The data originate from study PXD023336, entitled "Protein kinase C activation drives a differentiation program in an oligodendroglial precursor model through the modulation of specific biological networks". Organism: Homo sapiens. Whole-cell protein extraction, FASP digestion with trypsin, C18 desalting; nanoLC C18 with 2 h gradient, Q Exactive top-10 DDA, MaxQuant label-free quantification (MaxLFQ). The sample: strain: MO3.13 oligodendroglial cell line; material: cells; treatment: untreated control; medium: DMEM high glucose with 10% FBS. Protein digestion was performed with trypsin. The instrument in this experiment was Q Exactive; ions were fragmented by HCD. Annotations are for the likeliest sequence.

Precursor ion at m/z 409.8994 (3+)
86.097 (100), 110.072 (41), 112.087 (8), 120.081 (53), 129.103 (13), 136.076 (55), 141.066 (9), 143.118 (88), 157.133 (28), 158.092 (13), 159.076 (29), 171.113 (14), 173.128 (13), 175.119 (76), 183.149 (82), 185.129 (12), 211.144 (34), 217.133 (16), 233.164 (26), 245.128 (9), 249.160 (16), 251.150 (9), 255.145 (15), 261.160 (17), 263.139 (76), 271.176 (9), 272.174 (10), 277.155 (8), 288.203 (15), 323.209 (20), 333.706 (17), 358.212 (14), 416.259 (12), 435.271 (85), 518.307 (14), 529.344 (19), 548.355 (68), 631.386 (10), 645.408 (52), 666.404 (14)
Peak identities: 86.097 imm. L/I, 110.072 imm. H, 112.087 imm. R-NH3, 136.076 imm. Y, 158.092 y1-NH3, 159.076 a2, 175.119 y1, 333.706 y5 2+, 416.259 y3, 529.344 y4, 666.404 y5
Plausible peptides: {"DAYLVHLIQR": 0.85}
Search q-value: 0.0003